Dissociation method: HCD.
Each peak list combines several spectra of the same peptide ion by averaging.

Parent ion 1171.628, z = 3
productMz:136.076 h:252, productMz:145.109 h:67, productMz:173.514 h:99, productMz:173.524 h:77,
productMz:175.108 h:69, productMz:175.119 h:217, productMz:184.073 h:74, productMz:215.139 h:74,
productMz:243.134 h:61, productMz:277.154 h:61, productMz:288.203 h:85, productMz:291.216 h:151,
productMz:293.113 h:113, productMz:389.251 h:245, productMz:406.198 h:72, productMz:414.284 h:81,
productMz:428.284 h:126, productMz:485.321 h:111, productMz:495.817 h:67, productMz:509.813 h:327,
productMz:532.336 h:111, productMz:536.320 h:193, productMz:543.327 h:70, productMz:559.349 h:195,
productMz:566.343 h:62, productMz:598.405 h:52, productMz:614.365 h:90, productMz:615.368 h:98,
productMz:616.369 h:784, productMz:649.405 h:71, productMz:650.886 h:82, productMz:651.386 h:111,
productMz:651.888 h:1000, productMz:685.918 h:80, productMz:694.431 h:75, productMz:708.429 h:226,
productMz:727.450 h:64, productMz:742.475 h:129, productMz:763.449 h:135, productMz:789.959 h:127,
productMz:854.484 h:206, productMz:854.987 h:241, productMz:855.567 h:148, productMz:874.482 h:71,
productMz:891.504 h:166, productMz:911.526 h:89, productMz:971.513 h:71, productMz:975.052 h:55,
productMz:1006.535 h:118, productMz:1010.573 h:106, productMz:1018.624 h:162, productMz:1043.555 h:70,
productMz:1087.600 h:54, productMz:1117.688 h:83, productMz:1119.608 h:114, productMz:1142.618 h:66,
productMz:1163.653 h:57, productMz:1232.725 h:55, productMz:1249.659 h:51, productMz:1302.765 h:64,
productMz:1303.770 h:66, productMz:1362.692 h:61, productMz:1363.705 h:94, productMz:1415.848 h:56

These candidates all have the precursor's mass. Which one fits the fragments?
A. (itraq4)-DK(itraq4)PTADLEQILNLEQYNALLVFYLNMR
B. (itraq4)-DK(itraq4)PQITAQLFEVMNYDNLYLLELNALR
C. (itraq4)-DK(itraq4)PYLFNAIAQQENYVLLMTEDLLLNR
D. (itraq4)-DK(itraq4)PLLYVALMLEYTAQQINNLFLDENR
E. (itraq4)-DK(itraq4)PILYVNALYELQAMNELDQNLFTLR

E, that is, (itraq4)-DK(itraq4)PILYVNALYELQAMNELDQNLFTLR. b and y ions matched in the spectrum: 2 for A, 3 for B, 2 for C, 10 for D and 27 for E.

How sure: 99%
Peak assignments: 136.076 imm. Y; 145.109 whole tag; 175.119 y1; 215.139 internal-TL; 243.134 internal-EL; 277.154 internal-LY; 288.203 y2; 293.113 internal-YE; 389.251 y3; 406.198 internal-LYE; 428.284 b5^2; 509.813 b6^2; 532.336 b2; 536.320 y4; 559.349 b7^2; 616.369 b8^2; 649.405 y5; 651.888 b9^2; 708.429 b10^2; 742.475 b4; 763.449 y6; 789.959 b11^2; 854.484 b12^2; 854.987 b12^2 M+1; 855.567 b5; 874.482 y7-17; 891.504 y7; 975.052 b14^2; 1006.535 y8; 1010.573 b15^2; 1018.624 b6; 1117.688 b7; 1119.608 y9; 1302.765 b9; 1303.770 b9 M+1; 1362.692 y11; 1363.705 y11 M+1; 1415.848 b10